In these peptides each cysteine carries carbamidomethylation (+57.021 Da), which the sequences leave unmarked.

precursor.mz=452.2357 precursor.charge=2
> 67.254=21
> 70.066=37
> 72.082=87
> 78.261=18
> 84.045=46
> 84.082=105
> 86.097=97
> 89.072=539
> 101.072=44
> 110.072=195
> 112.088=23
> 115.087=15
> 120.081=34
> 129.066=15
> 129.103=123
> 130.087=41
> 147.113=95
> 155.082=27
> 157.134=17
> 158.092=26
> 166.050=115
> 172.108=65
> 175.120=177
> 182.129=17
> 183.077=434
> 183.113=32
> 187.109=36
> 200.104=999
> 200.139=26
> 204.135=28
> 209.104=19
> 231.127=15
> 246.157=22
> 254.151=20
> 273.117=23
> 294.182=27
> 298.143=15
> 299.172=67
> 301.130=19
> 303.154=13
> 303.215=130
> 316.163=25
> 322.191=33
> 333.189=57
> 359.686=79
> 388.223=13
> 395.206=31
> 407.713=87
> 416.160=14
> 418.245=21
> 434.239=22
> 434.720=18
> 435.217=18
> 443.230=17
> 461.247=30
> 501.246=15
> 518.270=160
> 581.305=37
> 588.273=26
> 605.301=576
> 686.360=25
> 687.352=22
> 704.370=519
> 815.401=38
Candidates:
- AQVSGQSAR (confidence 99%)
Modified residues: none
Elemental formula: C35H62N14O14
Bonds covered: 7 of 8
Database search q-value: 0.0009
Source protein: Glycine--tRNA ligase (GARS1, P41250)
Location: 380-388
Protein's organism: Homo sapiens
Measured neutral mass: 902.457 Da
Labelled peaks: y1 (175.120) | y2 (246.157) | y3 (333.189) | y4 (461.247) | y4^2 (231.127) | y5 (518.270) | y6 (605.301) | y6^2 (303.154) | y7 (704.370) | b2 (200.104) | b3 (299.172) | b5 (443.230) | y1-NH3 (158.092) | y3-NH3 (316.163) | y5-NH3 (501.246) | y6-NH3 (588.273) | y7-H2O (686.360) | y8-NH3 (815.401) | y8-H2O^2 (407.713) | b2-NH3 (183.077) | a2 (172.108) | int(VS) (187.109) | immonium V (72.082) | immonium Q-NH3 (84.045) | immonium Q (101.072) | immonium R-NH3 (112.088)

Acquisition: The sample derives from Homo sapiens. Experimental condition: time: 1 h; method: label-free. Enzyme used for proteolysis: trypsin. Acquired with HCD fragmentation.